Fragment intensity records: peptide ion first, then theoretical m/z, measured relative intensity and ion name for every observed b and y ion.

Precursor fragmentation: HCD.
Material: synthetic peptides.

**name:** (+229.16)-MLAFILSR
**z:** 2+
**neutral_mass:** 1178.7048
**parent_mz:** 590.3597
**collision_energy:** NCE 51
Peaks
175.1190 , 0.58 "y1"
262.1510 , 0.10 "y2"
361.2107 , 0.52 "b1"
375.2350 , 0.05 "y3"
474.2948 , 0.66 "b2"
488.3191 , 0.04 "y4"
545.3318 , 1.00 "b3"
635.3875 , 0.03 "y5"
692.4003 , 0.30 "b4"
706.4246 , 0.03 "y6"
805.4844 , 0.02 "b5"
819.5087 , 0.03 "y7"

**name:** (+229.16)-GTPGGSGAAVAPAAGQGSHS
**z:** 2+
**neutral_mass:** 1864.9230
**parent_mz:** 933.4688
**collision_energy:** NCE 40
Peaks
243.1088 , 0.88 "y2"
287.1917 , 0.30 "b1"
330.1408 , 0.21 "y3"
387.1623 , 0.34 "y4"
388.2393 , 0.83 "b2"
515.2208 , 0.04 "y5"
542.3136 , 0.11 "b4"
572.2423 , 0.28 "y6"
599.3350 , 0.12 "b5"
643.2794 , 0.23 "y7"
686.3671 , 0.12 "b6"
714.3165 , 0.06 "y8"
743.3885 , 0.25 "b7"
811.3693 , 0.38 "y9"
814.4257 , 0.55 "b8"
882.4064 , 0.12 "y10"
885.4628 , 1.00 "b9"
981.4749 , 0.02 "y11"
984.5312 , 0.70 "b10"
1052.5120 , 0.01 "y12"
1055.5682 , 0.57 "b11"
1152.6211 , 0.02 "b12"
1180.5706 , 0.01 "y14"
1223.6582 , 0.06 "b13"
1294.6953 , 0.03 "b14"
1351.7168 , 0.02 "b15"
1479.7753 , 0.01 "b16"

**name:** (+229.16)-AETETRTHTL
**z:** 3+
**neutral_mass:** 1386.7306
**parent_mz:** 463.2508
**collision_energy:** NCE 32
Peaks
132.1019 , 0.09 "y1"
233.1496 , 0.25 "y2"
301.2073 , 0.04 "b1"
364.7061 , 0.12 "y6^2"
430.2499 , 0.15 "b2"
459.2481 , 0.18 "b6^2"
509.7720 , 0.15 "b7^2"
531.2976 , 0.08 "b3"
578.3014 , 1.00 "b8^2"
628.8253 , 0.05 "b9^2"
660.3402 , 0.25 "b4"
728.4050 , 0.06 "y6"